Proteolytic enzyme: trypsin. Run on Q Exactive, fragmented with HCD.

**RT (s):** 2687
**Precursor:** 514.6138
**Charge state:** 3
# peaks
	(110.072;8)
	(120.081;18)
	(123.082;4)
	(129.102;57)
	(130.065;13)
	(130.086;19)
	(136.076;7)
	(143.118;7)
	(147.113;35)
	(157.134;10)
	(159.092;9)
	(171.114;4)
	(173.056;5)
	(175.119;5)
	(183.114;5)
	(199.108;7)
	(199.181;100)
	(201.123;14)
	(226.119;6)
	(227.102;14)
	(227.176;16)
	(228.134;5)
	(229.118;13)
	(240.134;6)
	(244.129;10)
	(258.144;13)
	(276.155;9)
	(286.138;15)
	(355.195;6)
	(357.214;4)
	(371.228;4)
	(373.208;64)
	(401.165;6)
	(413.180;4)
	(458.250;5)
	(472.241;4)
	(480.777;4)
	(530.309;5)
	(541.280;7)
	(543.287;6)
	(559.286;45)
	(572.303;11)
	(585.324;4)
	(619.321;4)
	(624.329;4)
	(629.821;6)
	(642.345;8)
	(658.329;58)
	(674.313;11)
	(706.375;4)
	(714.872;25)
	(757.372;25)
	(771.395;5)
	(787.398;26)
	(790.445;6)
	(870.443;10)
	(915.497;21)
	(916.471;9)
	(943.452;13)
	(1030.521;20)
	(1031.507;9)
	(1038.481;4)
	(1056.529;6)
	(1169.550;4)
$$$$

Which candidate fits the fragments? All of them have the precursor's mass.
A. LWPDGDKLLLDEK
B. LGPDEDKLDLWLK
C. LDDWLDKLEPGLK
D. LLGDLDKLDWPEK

The answer is D. Ion matches (b and y): 3 for A, 3 for B, 3 for C and 14 for D.

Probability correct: 99%
Peak identities: 129.102 y1-H2O+, 130.086 y1-NH3+, 143.118 internal-LG-CO, 147.113 y1+, 159.092 imm W, 171.114 internal-LG, 173.056 internal-GD, 199.108 internal-PE-CO, 199.181 a2+, 201.123 internal-DL-CO, 227.102 internal-PE, 227.176 b2+, 229.118 internal-DL, 244.129 internal-DK, 258.144 y2-H2O+, 276.155 y2+, 286.138 internal-LGD, 355.195 y3-H2O+, 357.214 internal-LDK, 373.208 y3+, 401.165 internal-GDLD, 413.180 internal-WPE, 458.250 y7++, 472.241 internal-DLDK, 541.280 y4-H2O+, 559.286 y4+, 572.303 y9++, 629.821 y10++, 658.329 y11++, 674.313 y5+, 714.872 y12++, 787.398 y6+, 915.497 y7+, 1030.521 y8+